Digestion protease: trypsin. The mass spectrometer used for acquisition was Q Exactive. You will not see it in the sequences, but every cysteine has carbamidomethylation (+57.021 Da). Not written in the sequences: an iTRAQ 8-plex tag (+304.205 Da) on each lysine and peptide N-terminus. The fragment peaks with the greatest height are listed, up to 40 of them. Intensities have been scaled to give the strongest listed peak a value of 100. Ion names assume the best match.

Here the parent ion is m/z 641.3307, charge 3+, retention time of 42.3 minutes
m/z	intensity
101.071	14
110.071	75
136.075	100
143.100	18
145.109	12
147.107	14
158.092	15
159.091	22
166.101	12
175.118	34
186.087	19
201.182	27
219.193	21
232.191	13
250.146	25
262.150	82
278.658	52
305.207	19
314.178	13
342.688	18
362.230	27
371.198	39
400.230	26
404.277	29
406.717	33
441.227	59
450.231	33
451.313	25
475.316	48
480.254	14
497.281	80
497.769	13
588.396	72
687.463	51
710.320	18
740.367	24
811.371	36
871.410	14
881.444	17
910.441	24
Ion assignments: 110.071: imm. H, 158.092: y1-NH3, 159.091: imm. W, 175.118: y1, 186.087: int GAG, 250.146: b2(2+), 262.150: y2, 278.658: b3(2+), 314.178: b4(2+), 342.688: b5(2+), 362.230: b1, 371.198: b6(2+), 406.717: b7(2+), 441.227: b8-H2O(2+), 450.231: b8(2+), 497.769: b9-H2O(2+), 710.320: y5, 811.371: y6, 881.444: b8-H2O, 910.441: y7
Top hit: GHGAGGASIVTFWDSR
Match confidence: 95%
Modified residues: only the fixed ones
Chemical formula: C78[13C]7H128N25[15N]O25
Theoretical neutral mass: 1920.9749 Da
Precursor mass error: -2.4 ppm
Intensity explained: 51%